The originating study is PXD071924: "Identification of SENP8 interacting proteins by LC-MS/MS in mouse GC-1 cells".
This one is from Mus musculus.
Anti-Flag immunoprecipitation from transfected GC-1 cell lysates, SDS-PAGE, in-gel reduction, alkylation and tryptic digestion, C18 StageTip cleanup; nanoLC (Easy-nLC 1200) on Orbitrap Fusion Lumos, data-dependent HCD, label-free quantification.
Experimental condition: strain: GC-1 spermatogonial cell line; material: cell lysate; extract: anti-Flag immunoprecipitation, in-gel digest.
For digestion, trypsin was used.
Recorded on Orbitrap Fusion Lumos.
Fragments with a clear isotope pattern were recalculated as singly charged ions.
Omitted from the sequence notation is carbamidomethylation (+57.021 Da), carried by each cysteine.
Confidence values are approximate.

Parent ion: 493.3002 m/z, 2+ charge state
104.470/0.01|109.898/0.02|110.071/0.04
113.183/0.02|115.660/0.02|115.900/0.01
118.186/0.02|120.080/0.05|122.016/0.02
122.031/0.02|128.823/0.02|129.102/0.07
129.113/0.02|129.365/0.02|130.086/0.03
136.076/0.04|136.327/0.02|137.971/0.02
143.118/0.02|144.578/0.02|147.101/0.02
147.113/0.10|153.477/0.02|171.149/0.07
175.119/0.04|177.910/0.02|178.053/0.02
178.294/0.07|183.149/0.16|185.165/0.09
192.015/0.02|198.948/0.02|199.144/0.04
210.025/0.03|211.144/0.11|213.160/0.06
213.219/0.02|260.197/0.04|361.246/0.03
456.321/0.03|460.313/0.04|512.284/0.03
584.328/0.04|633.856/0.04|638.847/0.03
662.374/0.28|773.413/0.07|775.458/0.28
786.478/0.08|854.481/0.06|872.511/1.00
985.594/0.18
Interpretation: LPLSDVTIK (99%)
Mods: none; Monoisotopic mass: 984.5855 Da; Explained intensity: 64%; Cleavages seen: 7 of 8; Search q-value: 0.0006; Source protein: Nesprin-2 (Syne2, Q6ZWQ0); Location: 5545-5553; Taxon: Mus musculus
Peak identities: 872.51 y8; 775.46 y7; 662.37 y6; 985.59 prec; 183.15 a2; 211.14 b2; 147.11 y1; 129.10 y1-H2O; 260.20 y2; 460.31 y4; 130.09 y1-NH3; 361.25 y3